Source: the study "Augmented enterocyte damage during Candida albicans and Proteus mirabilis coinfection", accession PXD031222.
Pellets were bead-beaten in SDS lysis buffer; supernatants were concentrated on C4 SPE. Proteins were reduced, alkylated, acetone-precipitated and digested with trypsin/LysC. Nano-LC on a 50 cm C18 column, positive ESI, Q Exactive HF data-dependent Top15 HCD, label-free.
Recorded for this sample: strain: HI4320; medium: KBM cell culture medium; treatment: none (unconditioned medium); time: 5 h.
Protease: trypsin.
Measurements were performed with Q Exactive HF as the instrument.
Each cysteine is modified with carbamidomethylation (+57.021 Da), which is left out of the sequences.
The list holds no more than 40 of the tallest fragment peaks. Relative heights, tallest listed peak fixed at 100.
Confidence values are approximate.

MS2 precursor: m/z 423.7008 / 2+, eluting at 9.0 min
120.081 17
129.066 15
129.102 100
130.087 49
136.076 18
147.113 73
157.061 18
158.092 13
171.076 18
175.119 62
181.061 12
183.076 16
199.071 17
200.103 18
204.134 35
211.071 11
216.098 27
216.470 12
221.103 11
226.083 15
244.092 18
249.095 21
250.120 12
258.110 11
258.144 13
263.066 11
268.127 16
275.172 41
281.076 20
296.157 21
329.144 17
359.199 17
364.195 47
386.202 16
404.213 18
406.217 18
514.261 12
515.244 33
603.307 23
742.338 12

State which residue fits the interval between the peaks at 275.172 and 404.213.
A gap of 129.041 fits glutamate (E), residue mass 129.043.

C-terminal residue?
Lysine, K.

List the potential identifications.
NEAQEAGK
Reliability: confident, 99%

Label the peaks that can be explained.
129.102 [y1-H2O] | 130.087 [y1-NH3] | 147.113 [y1] | 204.134 [y2] | 216.098 [a2] | 226.083 [b2-H2O] | 244.092 [b2] | 258.110 [internal EAG] | 258.144 [y3-NH3] | 275.172 [y3] | 329.144 [internal EAQ] | 386.202 [y4-H2O] | 404.213 [y4] | 514.261 [y5-H2O] | 515.244 [y5-NH3] | 603.307 [y6]

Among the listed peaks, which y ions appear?
y1, y2, y3, y4 and y6.